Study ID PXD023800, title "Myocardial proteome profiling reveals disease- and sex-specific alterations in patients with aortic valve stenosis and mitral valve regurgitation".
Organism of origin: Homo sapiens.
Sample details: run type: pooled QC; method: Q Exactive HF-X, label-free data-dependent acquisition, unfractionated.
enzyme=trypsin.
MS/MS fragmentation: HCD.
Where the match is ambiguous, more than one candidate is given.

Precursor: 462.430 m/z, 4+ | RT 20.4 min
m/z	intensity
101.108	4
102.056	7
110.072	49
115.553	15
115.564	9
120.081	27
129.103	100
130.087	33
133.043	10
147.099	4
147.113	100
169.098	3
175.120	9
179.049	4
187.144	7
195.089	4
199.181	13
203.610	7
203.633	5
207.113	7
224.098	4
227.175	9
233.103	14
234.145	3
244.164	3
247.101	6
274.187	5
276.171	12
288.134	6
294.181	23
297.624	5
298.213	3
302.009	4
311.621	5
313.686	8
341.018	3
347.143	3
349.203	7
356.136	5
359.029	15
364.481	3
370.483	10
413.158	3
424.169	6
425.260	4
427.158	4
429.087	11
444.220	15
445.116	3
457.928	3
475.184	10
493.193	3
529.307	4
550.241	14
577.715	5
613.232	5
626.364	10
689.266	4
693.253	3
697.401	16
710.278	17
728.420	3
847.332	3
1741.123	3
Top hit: HW[Dioxidation]HEAC[Carbamidomethyl]FHC[Carbamidomethyl]SQC[Carbamidomethyl]R (0.90)
Mods: dioxidation on W2, carbamidomethylation on C6, carbamidomethylation on C9 and carbamidomethylation on C12
Molecular formula: C75H103N27O23S3
Matched intensity: 27%
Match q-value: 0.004
Measured neutral mass: 1845.691 Da
Residues whose order the peaks leave open: H1-W2, S10-C12
Assignments: 175.120 (y1) | 550.241 (y4) | 710.278 (y5) | 847.332 (y6) | 424.169 (y6 2+) | 577.715 (y8 2+) | 613.232 (y9 2+) | 356.136 (b2) | 493.193 (b3) | 247.101 (b3 2+) | 311.621 (b4 2+) | 347.143 (b5 2+) | 427.158 (b6 2+) | 693.253 (y5-NH3) | 475.184 (b3-H2O) | 457.928 (precursor-H2O 4+) | 102.056 (immonium E) | 110.072 (immonium H) | 120.081 (immonium F) | 133.043 (immonium C(cam))